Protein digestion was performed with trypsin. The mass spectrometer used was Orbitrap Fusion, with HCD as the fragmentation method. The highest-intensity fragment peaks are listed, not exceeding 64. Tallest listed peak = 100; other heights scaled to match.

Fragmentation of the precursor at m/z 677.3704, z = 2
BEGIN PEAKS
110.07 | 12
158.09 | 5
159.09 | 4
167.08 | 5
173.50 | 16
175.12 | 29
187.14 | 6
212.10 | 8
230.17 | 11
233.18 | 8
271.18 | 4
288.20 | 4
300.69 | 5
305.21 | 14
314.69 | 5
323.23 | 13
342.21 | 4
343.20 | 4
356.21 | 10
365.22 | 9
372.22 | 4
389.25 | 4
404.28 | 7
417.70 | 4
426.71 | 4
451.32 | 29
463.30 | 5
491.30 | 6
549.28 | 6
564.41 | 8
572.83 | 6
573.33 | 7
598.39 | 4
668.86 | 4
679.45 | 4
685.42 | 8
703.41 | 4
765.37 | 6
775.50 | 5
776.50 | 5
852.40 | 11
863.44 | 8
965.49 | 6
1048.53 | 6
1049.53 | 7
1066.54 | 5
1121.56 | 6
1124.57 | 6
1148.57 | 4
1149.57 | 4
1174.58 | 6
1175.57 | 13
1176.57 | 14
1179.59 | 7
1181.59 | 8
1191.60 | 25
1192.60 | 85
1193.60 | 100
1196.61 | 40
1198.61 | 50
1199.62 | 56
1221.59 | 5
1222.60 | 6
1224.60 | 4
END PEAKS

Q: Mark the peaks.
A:
- y1, 175.12
- y2, 288.20
- y3, 389.25
- y6, 703.41
- y7, 863.44
- b1, 491.30
- b3, 765.37
- b4, 852.40
- b5, 965.49
- b6, 1066.54
- y1-NH3, 158.09
- y2-NH3, 271.18
- y3-NH3, 372.22
- y6-H2O^2, 343.20
- b6-H2O, 1048.53
- a1, 463.30
- immonium W, 159.09
- cleaved tag, 305.21
- b6-H2O+i, 1049.53

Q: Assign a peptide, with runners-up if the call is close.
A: (+304.21)-WC(+57.02)NSLTIR, 0.99

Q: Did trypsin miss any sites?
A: Count: 0.

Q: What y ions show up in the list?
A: y1, y2, y3, y6 and y7.

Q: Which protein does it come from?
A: Envelope glycoprotein (env, Q60589), residues 214 to 221 (shared; other genes: 5).

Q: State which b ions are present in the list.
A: b1, b3, b4, b5 and b6.